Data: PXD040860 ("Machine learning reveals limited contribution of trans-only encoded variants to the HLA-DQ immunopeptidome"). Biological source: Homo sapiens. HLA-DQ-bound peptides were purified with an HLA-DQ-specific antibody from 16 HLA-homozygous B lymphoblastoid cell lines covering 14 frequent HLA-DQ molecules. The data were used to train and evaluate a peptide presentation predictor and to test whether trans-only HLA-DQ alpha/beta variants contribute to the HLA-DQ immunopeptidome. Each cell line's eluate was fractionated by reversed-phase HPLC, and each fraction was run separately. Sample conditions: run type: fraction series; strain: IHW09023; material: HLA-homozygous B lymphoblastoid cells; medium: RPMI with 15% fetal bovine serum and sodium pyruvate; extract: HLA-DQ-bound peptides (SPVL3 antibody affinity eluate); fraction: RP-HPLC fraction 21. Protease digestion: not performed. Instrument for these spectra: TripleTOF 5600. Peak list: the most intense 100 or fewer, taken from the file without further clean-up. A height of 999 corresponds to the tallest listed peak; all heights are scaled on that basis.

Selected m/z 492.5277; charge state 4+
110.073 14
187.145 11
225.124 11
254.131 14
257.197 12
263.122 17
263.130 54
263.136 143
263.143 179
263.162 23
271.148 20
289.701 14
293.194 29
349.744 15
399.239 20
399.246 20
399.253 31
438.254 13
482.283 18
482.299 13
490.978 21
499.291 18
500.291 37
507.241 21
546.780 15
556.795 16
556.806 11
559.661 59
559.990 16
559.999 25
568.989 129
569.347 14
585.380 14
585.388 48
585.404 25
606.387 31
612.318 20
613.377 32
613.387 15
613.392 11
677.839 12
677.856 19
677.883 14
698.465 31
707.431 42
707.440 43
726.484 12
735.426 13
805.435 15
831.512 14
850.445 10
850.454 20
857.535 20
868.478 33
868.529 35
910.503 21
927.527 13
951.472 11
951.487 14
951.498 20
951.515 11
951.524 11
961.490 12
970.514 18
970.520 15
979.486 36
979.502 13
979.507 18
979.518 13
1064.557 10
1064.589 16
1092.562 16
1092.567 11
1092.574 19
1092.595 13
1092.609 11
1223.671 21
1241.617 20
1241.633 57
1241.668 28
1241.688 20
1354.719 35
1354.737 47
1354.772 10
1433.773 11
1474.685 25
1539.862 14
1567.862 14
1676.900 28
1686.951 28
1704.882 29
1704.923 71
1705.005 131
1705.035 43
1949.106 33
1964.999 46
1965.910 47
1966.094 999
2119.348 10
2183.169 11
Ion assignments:
263.14: y2 +PF
868.53: y7
499.29: y8++ +E
556.80: y9++ +D
1241.63: y10 +E
1354.72: y11 +L
677.86: y11++
271.15: b2 +NR
399.25: b3 +K
500.29: b4 +T
613.38: b5 +I
970.52: b8 +LED
1567.86: b13
1704.92: b14 +H
568.99: b14+++
612.32: y10-H2O++
482.28: b4-H2O
1686.95: b14-H2O
585.38: a5
110.07: imm H
Possible sequences:
1. NRKTILEDEKRLAHPF (prob. 99%)
Modifications: none
Molecular formula: C87H143N27O25
Mass error: +3.5 ppm
Matched intensity: 20%
Cleavages seen: 10 of 15
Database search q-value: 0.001
Protein: Low-density lipoprotein receptor (LDLR, P01130)
Location: 594-609
Organism: Homo sapiens
Measured neutral mass: 1966.082 Da
Order taken from the database: N1-R2, K10-A13, P15-F16